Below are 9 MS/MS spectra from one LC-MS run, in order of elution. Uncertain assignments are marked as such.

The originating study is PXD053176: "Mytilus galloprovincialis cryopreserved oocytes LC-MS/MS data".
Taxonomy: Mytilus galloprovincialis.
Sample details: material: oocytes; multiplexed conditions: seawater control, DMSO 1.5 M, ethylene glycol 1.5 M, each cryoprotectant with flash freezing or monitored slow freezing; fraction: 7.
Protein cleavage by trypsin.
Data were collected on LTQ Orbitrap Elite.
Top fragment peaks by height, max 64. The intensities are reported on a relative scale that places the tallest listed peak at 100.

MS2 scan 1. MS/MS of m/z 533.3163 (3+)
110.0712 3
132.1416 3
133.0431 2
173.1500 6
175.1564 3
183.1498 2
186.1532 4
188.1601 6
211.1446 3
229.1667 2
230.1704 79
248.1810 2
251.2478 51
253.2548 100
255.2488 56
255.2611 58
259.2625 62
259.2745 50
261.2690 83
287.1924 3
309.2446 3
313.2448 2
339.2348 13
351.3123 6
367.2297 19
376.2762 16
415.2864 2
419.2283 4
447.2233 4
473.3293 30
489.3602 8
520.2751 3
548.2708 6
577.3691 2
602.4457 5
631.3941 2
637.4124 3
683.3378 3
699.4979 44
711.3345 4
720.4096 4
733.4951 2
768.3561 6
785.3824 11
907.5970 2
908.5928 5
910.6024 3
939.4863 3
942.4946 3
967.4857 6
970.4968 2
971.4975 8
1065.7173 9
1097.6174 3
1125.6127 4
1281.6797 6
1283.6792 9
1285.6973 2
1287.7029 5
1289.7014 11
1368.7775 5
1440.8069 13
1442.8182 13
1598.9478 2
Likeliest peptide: [TMT6plex]-GC[Carbamidomethyl]TYGK[TMT6plex]PK[TMT6plex]
Conf.: 0.90
Precursor mass error: +0.3 ppm; Matched intensity: 19%; Bonds covered: 7 of 7; Neutral mass: 1596.927 Da; Order taken from the database: none
Peak annotations:
110.0712 3 unassigned
132.1416 3 unassigned
133.0431 2 C(cam) immonium
173.1500 6 unassigned
175.1564 3 unassigned
183.1498 2 unassigned
186.1532 4 unassigned
188.1601 6 unassigned
211.1446 3 unassigned
229.1667 2 unassigned
230.1704 79 intact tag
248.1810 2 unassigned
251.2478 51 unassigned
253.2548 100 unassigned
255.2488 56 unassigned
255.2611 58 unassigned
259.2625 62 unassigned
259.2745 50 unassigned
261.2690 83 unassigned
287.1924 3 b1
309.2446 3 unassigned
313.2448 2 unassigned
339.2348 13 unassigned
351.3123 6 unassigned
367.2297 19 unassigned
376.2762 16 y1
415.2864 2 unassigned
419.2283 4 a2
447.2233 4 b2
473.3293 30 y2
489.3602 8 unassigned
520.2751 3 a3
548.2708 6 b3
577.3691 2 unassigned
602.4457 5 unassigned
631.3941 2 unassigned
637.4124 3 unassigned
683.3378 3 a4
699.4979 44 unassigned
711.3345 4 b4
720.4096 4 unassigned
733.4951 2 unassigned
768.3561 6 b5
785.3824 11 unassigned
907.5970 2 unassigned
908.5928 5 unassigned
910.6024 3 unassigned
939.4863 3 unassigned
942.4946 3 unassigned
967.4857 6 unassigned
970.4968 2 unassigned
971.4975 8 unassigned
1065.7173 9 unassigned
1097.6174 3 a6
1125.6127 4 b6
1281.6797 6 unassigned
1283.6792 9 unassigned
1285.6973 2 unassigned
1287.7029 5 unassigned
1289.7014 11 unassigned
1368.7775 5 unassigned
1440.8069 13 unassigned
1442.8182 13 unassigned
1598.9478 2 unassigned

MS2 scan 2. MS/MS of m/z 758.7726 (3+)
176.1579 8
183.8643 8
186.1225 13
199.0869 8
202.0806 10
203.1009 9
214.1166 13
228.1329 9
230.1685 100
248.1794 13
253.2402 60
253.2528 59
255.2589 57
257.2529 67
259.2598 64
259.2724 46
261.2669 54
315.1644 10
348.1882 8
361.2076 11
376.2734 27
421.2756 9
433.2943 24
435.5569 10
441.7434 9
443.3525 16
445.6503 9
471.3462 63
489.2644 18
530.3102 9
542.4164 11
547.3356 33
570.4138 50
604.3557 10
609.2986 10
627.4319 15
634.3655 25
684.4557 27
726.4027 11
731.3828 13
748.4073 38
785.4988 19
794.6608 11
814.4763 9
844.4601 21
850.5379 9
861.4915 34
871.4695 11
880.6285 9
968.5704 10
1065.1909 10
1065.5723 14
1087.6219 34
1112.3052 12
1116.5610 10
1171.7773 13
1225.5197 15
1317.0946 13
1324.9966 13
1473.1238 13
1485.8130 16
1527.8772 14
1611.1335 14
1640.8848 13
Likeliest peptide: K[TMT6plex]IVGGTTSNINVLNSNGK[TMT6plex]
Conf.: 0.98
Precursor mass error: -6.6 ppm; Matched intensity: 41%; Bonds covered: 12 of 17; Neutral mass: 2273.296 Da; Order taken from the database: K1-I2, T7-N9, I10-V12
Peak annotations:
176.1579 8 unassigned
183.8643 8 unassigned
186.1225 13 unassigned
199.0869 8 unassigned
202.0806 10 unassigned
203.1009 9 unassigned
214.1166 13 VGG internal
228.1329 9 unassigned
230.1685 100 intact tag
248.1794 13 unassigned
253.2402 60 unassigned
253.2528 59 unassigned
255.2589 57 unassigned
257.2529 67 unassigned
259.2598 64 unassigned
259.2724 46 unassigned
261.2669 54 unassigned
315.1644 10 SNI internal
348.1882 8 unassigned
361.2076 11 unassigned
376.2734 27 y1
421.2756 9 unassigned
433.2943 24 y2
435.5569 10 unassigned
441.7434 9 unassigned
443.3525 16 a2
445.6503 9 unassigned
471.3462 63 b2
489.2644 18 unassigned
530.3102 9 y3-NH3
542.4164 11 a3
547.3356 33 y3
570.4138 50 b3
604.3557 10 unassigned
609.2986 10 unassigned
627.4319 15 b4
634.3655 25 y4
684.4557 27 b5
726.4027 11 unassigned
731.3828 13 y5-NH3
748.4073 38 y5
785.4988 19 b6
794.6608 11 unassigned
814.4763 9 unassigned
844.4601 21 y6-NH3
850.5379 9 unassigned
861.4915 34 y6
871.4695 11 unassigned
880.6285 9 unassigned
968.5704 10 unassigned
1065.1909 10 unassigned
1065.5723 14 unassigned
1087.6219 34 b9
1112.3052 12 unassigned
1116.5610 10 unassigned
1171.7773 13 unassigned
1225.5197 15 unassigned
1317.0946 13 unassigned
1324.9966 13 unassigned
1473.1238 13 unassigned
1485.8130 16 unassigned
1527.8772 14 unassigned
1611.1335 14 unassigned
1640.8848 13 unassigned

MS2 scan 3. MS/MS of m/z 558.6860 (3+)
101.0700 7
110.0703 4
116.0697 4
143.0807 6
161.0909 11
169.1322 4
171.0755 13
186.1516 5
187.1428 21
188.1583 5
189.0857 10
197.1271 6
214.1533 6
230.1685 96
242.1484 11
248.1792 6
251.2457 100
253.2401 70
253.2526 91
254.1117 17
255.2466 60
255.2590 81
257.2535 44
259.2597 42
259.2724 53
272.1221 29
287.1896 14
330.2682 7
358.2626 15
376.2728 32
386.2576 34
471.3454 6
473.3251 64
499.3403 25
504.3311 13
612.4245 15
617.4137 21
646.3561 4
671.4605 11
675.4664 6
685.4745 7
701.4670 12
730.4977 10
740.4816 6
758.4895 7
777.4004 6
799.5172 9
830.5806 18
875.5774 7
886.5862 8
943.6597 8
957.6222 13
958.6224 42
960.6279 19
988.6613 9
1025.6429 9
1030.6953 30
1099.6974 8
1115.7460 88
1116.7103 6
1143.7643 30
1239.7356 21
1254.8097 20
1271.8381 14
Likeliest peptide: TSTIQLSIK[TMT6plex]PK[TMT6plex]
Conf.: 0.99
Precursor mass error: -7.8 ppm; Matched intensity: 25%; Bonds covered: 7 of 10; Neutral mass: 1673.036 Da; Order taken from the database: T1-S2, T3-I4, Q5-L6
Peak annotations:
101.0700 7 Q immonium
110.0703 4 unassigned
116.0697 4 unassigned
143.0807 6 unassigned
161.0909 11 a2
169.1322 4 unassigned
171.0755 13 b2-H2O
186.1516 5 unassigned
187.1428 21 unassigned
188.1583 5 unassigned
189.0857 10 b2
197.1271 6 unassigned
214.1533 6 unassigned
230.1685 96 intact tag
242.1484 11 unassigned
248.1792 6 unassigned
251.2457 100 unassigned
253.2401 70 unassigned
253.2526 91 unassigned
254.1117 17 unassigned
255.2466 60 unassigned
255.2590 81 unassigned
257.2535 44 unassigned
259.2597 42 unassigned
259.2724 53 unassigned
272.1221 29 b3-H2O
287.1896 14 unassigned
330.2682 7 unassigned
358.2626 15 y1-H2O
376.2728 32 y1
386.2576 34 unassigned
471.3454 6 unassigned
473.3251 64 y2
499.3403 25 unassigned
504.3311 13 unassigned
612.4245 15 unassigned
617.4137 21 unassigned
646.3561 4 unassigned
671.4605 11 unassigned
675.4664 6 unassigned
685.4745 7 unassigned
701.4670 12 unassigned
730.4977 10 unassigned
740.4816 6 unassigned
758.4895 7 unassigned
777.4004 6 unassigned
799.5172 9 unassigned
830.5806 18 y3
875.5774 7 unassigned
886.5862 8 unassigned
943.6597 8 y4
957.6222 13 unassigned
958.6224 42 unassigned
960.6279 19 unassigned
988.6613 9 unassigned
1025.6429 9 unassigned
1030.6953 30 y5
1099.6974 8 unassigned
1115.7460 88 unassigned
1116.7103 6 unassigned
1143.7643 30 unassigned
1239.7356 21 unassigned
1254.8097 20 y7-NH3
1271.8381 14 y7

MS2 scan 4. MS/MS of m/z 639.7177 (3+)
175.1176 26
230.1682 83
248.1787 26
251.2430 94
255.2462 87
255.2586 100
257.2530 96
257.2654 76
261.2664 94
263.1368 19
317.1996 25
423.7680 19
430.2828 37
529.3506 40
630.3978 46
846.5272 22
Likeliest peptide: [TMT6plex]-SLVTVQVN[Deamidated]K[TMT6plex]NSIR
Conf.: 0.90
Precursor mass error: -7.7 ppm; Matched intensity: 34%; Bonds covered: 6 of 12; Neutral mass: 1916.131 Da; Order taken from the database: V5-N8, K9-I12
Peak annotations:
175.1176 26 y1
230.1682 83 intact tag
248.1787 26 unassigned
251.2430 94 unassigned
255.2462 87 unassigned
255.2586 100 unassigned
257.2530 96 unassigned
257.2654 76 unassigned
261.2664 94 unassigned
263.1368 19 unassigned
317.1996 25 b1
423.7680 19 y5++
430.2828 37 b2
529.3506 40 b3
630.3978 46 b4
846.5272 22 y5

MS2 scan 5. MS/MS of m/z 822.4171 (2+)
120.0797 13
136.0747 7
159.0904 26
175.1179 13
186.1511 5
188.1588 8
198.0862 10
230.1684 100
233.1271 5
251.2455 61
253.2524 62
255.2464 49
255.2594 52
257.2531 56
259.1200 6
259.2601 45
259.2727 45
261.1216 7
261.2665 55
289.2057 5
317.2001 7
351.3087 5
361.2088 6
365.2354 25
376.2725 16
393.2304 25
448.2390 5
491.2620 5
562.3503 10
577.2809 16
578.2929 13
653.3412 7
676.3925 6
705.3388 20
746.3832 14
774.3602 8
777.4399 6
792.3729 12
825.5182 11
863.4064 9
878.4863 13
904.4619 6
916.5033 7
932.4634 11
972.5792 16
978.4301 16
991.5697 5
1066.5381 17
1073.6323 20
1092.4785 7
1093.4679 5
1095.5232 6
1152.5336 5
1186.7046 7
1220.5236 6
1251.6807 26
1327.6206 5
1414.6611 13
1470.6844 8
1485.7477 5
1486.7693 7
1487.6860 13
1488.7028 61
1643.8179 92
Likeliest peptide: [TMT6plex]-SSSSPAWYGFGLR
Conf.: 0.90
Precursor mass error: -6.7 ppm; Matched intensity: 28%; Bonds covered: 8 of 12; Neutral mass: 1642.820 Da; Order taken from the database: P5-A6, F10-L12
Peak annotations:
120.0797 13 F immonium
136.0747 7 Y immonium
159.0904 26 W immonium
175.1179 13 y1
186.1511 5 unassigned
188.1588 8 unassigned
198.0862 10 unassigned
230.1684 100 intact tag
233.1271 5 unassigned
251.2455 61 unassigned
253.2524 62 unassigned
255.2464 49 unassigned
255.2594 52 unassigned
257.2531 56 unassigned
259.1200 6 unassigned
259.2601 45 unassigned
259.2727 45 unassigned
261.1216 7 unassigned
261.2665 55 unassigned
289.2057 5 a1
317.2001 7 b1
351.3087 5 unassigned
361.2088 6 unassigned
365.2354 25 unassigned
376.2725 16 unassigned
393.2304 25 unassigned
448.2390 5 unassigned
491.2620 5 b3
562.3503 10 unassigned
577.2809 16 unassigned
578.2929 13 b4
653.3412 7 unassigned
676.3925 6 unassigned
705.3388 20 unassigned
746.3832 14 b6
774.3602 8 unassigned
777.4399 6 unassigned
792.3729 12 unassigned
825.5182 11 unassigned
863.4064 9 unassigned
878.4863 13 unassigned
904.4619 6 a7
916.5033 7 unassigned
932.4634 11 b7
972.5792 16 unassigned
978.4301 16 unassigned
991.5697 5 unassigned
1066.5381 17 y9
1073.6323 20 unassigned
1092.4785 7 unassigned
1093.4679 5 unassigned
1095.5232 6 b8
1152.5336 5 b9
1186.7046 7 unassigned
1220.5236 6 unassigned
1251.6807 26 unassigned
1327.6206 5 y12
1414.6611 13 unassigned
1470.6844 8 unassigned
1485.7477 5 unassigned
1486.7693 7 unassigned
1487.6860 13 unassigned
1488.7028 61 unassigned
1643.8179 92 parent

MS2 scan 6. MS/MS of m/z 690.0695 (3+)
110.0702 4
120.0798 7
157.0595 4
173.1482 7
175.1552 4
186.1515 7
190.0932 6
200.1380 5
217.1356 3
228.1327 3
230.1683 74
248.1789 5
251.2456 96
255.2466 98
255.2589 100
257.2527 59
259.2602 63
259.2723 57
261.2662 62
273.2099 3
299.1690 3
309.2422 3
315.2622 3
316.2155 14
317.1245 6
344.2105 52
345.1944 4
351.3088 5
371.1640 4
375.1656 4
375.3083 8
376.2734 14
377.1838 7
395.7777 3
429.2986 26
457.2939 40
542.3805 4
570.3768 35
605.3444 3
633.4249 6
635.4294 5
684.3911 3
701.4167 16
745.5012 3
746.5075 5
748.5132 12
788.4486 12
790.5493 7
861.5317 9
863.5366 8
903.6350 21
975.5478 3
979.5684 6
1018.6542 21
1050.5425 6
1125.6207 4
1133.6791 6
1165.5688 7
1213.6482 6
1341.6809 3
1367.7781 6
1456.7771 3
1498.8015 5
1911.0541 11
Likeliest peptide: [TMT6plex]-NILMSFN[Deamidated]DIGK[TMT6plex]K[TMT6plex]
Conf.: 0.99
Precursor mass error: -6.8 ppm; Matched intensity: 34%; Bonds covered: 10 of 11; Neutral mass: 2067.187 Da; Order taken from the database: G10-K11
Peak annotations:
110.0702 4 unassigned
120.0798 7 F immonium
157.0595 4 unassigned
173.1482 7 unassigned
175.1552 4 unassigned
186.1515 7 unassigned
190.0932 6 unassigned
200.1380 5 unassigned
217.1356 3 unassigned
228.1327 3 unassigned
230.1683 74 intact tag
248.1789 5 unassigned
251.2456 96 unassigned
255.2466 98 unassigned
255.2589 100 unassigned
257.2527 59 unassigned
259.2602 63 unassigned
259.2723 57 unassigned
261.2662 62 unassigned
273.2099 3 unassigned
299.1690 3 unassigned
309.2422 3 unassigned
315.2622 3 unassigned
316.2155 14 a1
317.1245 6 unassigned
344.2105 52 b1
345.1944 4 unassigned
351.3088 5 unassigned
371.1640 4 unassigned
375.1656 4 unassigned
375.3083 8 unassigned
376.2734 14 y1
377.1838 7 unassigned
395.7777 3 y3++
429.2986 26 a2
457.2939 40 b2
542.3805 4 a3
570.3768 35 b3
605.3444 3 unassigned
633.4249 6 unassigned
635.4294 5 unassigned
684.3911 3 y8++
701.4167 16 b4
745.5012 3 unassigned
746.5075 5 unassigned
748.5132 12 unassigned
788.4486 12 b5
790.5493 7 y3
861.5317 9 unassigned
863.5366 8 unassigned
903.6350 21 y4
975.5478 3 unassigned
979.5684 6 unassigned
1018.6542 21 y5
1050.5425 6 b7
1125.6207 4 unassigned
1133.6791 6 y6
1165.5688 7 b8
1213.6482 6 unassigned
1341.6809 3 unassigned
1367.7781 6 y8
1456.7771 3 unassigned
1498.8015 5 unassigned
1911.0541 11 unassigned

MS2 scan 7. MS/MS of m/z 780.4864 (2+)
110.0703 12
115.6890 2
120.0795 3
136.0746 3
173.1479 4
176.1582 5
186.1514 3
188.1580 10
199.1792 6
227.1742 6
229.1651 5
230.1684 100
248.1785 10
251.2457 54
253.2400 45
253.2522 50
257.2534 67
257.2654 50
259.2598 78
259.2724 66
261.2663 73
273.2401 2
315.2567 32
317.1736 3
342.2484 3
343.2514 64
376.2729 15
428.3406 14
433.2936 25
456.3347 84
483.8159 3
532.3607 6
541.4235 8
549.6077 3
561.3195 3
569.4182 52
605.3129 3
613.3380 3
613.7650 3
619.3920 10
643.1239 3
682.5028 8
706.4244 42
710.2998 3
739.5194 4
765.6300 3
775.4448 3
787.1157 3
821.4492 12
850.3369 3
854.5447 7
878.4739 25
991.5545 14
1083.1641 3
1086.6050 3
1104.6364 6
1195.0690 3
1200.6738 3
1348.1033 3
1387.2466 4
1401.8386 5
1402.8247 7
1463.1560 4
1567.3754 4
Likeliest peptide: [TMT6plex]-LLLIGDSSVGK[TMT6plex]
Conf.: 0.75
Neutral mass: 1558.958 Da
Peak annotations:
110.0703 12 unassigned
115.6890 2 unassigned
120.0795 3 unassigned
136.0746 3 unassigned
173.1479 4 unassigned
176.1582 5 unassigned
186.1514 3 unassigned
188.1580 10 unassigned
199.1792 6 unassigned
227.1742 6 unassigned
229.1651 5 unassigned
230.1684 100 intact tag
248.1785 10 unassigned
251.2457 54 unassigned
253.2400 45 unassigned
253.2522 50 unassigned
257.2534 67 unassigned
257.2654 50 unassigned
259.2598 78 unassigned
259.2724 66 unassigned
261.2663 73 unassigned
273.2401 2 unassigned
315.2567 32 a1
317.1736 3 unassigned
342.2484 3 unassigned
343.2514 64 b1
376.2729 15 y1
428.3406 14 a2
433.2936 25 y2
456.3347 84 b2
483.8159 3 unassigned
532.3607 6 y3
541.4235 8 a3
549.6077 3 unassigned
561.3195 3 unassigned
569.4182 52 b3
605.3129 3 unassigned
613.3380 3 unassigned
613.7650 3 unassigned
619.3920 10 y4
643.1239 3 unassigned
682.5028 8 b4
706.4244 42 y5
710.2998 3 unassigned
739.5194 4 b5
765.6300 3 unassigned
775.4448 3 unassigned
787.1157 3 unassigned
821.4492 12 y6
850.3369 3 unassigned
854.5447 7 b6
878.4739 25 y7
991.5545 14 y8
1083.1641 3 unassigned
1086.6050 3 unassigned
1104.6364 6 y9
1195.0690 3 unassigned
1200.6738 3 unassigned
1348.1033 3 unassigned
1387.2466 4 unassigned
1401.8386 5 unassigned
1402.8247 7 unassigned
1463.1560 4 unassigned
1567.3754 4 unassigned

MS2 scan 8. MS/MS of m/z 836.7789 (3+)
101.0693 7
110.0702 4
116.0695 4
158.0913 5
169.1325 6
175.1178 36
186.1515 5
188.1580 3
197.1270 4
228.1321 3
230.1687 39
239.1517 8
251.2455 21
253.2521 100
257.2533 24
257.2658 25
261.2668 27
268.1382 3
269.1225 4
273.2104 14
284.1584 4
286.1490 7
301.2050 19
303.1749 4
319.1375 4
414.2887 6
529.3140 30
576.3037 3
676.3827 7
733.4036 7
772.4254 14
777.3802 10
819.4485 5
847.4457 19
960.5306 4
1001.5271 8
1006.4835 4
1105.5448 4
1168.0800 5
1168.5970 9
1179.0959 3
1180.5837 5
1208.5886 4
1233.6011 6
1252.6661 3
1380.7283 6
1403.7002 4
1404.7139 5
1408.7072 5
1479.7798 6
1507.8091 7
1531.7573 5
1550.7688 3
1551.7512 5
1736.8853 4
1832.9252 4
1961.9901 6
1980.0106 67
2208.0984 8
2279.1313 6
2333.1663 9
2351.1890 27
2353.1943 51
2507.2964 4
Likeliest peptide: none found
Neutral mass: 2507.315 Da

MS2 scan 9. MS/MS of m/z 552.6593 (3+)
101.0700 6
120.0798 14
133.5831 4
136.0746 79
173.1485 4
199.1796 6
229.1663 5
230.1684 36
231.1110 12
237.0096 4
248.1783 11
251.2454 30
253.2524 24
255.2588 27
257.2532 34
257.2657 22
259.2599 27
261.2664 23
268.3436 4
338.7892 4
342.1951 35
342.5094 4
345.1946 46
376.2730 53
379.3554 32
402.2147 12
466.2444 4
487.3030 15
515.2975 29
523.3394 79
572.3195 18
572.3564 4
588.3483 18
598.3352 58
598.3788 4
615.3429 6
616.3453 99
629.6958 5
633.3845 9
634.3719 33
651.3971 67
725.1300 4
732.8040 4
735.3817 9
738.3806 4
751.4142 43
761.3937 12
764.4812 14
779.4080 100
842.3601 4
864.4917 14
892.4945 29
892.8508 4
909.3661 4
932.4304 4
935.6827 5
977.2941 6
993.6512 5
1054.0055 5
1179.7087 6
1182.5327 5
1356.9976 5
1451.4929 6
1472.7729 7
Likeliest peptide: [TMT6plex]-N[Deamidated]GLTYLIQFK[TMT6plex]
Conf.: 0.99
Precursor mass error: -8.4 ppm; Matched intensity: 66%; Bonds covered: 9 of 9; Neutral mass: 1654.956 Da; Order taken from the database: none
Peak annotations:
101.0700 6 Q immonium
120.0798 14 F immonium
133.5831 4 unassigned
136.0746 79 Y immonium
173.1485 4 unassigned
199.1796 6 unassigned
229.1663 5 unassigned
230.1684 36 intact tag
231.1110 12 unassigned
237.0096 4 unassigned
248.1783 11 unassigned
251.2454 30 unassigned
253.2524 24 unassigned
255.2588 27 unassigned
257.2532 34 unassigned
257.2657 22 unassigned
259.2599 27 unassigned
261.2664 23 unassigned
268.3436 4 unassigned
338.7892 4 unassigned
342.1951 35 unassigned
342.5094 4 unassigned
345.1946 46 b1
376.2730 53 y1
379.3554 32 unassigned
402.2147 12 b2
466.2444 4 unassigned
487.3030 15 a3
515.2975 29 b3
523.3394 79 y2
572.3195 18 unassigned
572.3564 4 unassigned
588.3483 18 a4
598.3352 58 b4-H2O
598.3788 4 unassigned
615.3429 6 unassigned
616.3453 99 b4
629.6958 5 unassigned
633.3845 9 y3-H2O
634.3719 33 y3-NH3
651.3971 67 y3
725.1300 4 unassigned
732.8040 4 unassigned
735.3817 9 unassigned
738.3806 4 unassigned
751.4142 43 a5
761.3937 12 b5-H2O
764.4812 14 y4
779.4080 100 b5
842.3601 4 unassigned
864.4917 14 a6
892.4945 29 b6
892.8508 4 unassigned
909.3661 4 unassigned
932.4304 4 unassigned
935.6827 5 unassigned
977.2941 6 unassigned
993.6512 5 unassigned
1054.0055 5 unassigned
1179.7087 6 unassigned
1182.5327 5 unassigned
1356.9976 5 unassigned
1451.4929 6 unassigned
1472.7729 7 unassigned